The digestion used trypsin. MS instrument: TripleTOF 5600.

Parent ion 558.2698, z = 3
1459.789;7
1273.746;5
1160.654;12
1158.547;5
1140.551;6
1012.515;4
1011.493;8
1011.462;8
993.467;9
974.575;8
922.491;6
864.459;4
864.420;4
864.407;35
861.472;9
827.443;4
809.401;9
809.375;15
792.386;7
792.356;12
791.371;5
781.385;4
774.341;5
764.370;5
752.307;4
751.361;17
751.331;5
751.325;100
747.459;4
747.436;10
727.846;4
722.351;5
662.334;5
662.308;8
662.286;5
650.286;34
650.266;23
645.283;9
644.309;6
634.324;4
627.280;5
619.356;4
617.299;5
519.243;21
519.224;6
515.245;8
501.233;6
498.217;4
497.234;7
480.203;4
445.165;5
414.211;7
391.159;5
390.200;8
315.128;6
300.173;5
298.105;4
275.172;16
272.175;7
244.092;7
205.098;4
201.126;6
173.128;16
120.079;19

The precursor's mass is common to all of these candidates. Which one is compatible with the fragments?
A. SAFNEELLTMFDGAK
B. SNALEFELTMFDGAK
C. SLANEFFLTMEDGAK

C = SLANEFFLTMEDGAK.

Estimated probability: 0.99
Fragment ions:
immonium F: 120.079
a2: 173.128
b2: 201.126
internal-NE: 244.092
y3: 275.172
internal-ANE: 315.128
y4: 390.200
internal-NEF: 391.159
b5-H2O: 497.234
b5-NH3: 498.217
y5-H2O: 501.233
b5: 515.245
y5: 519.243
a6: 634.324
y11++: 644.309
b6-NH3: 645.283
y6: 650.286
b6: 662.308
y13-H2O++: 727.846
y7: 751.331
a7: 781.385
b7-H2O: 791.371
b7-NH3: 792.356
b7: 809.375
y8: 864.407
y9-H2O: 993.467
y9: 1011.493
y10-H2O: 1140.551
y10: 1158.547